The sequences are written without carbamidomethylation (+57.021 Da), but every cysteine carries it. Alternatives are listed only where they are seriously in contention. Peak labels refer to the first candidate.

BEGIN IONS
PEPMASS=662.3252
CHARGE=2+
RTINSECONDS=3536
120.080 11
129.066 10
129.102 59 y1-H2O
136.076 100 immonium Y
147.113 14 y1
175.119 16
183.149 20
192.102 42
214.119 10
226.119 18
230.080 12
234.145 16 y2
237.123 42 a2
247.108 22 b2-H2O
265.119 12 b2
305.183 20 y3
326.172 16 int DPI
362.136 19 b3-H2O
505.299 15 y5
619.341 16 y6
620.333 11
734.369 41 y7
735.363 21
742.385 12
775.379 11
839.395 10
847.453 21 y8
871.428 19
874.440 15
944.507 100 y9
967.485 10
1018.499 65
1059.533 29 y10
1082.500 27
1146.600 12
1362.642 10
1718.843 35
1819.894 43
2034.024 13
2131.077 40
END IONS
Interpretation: YTDPIDNSIASK
Estimated probability: 99%
Modified residues: none
Calculated monoisotopic mass: 1322.6354 Da
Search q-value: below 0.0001
Neutral mass: 1322.636 Da
Stretches of unproven order: Y1-T2, S8-I9

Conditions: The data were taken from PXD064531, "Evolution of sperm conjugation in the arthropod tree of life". Sample conditions: organism: Cuerna striata; material: spermatostyles (pooled from several males); extract: SDS-PAGE gel slice, in-gel tryptic digest; fraction: gel slice 3. Digestion protease: trypsin. For these measurements the instrument was Orbitrap Fusion Lumos.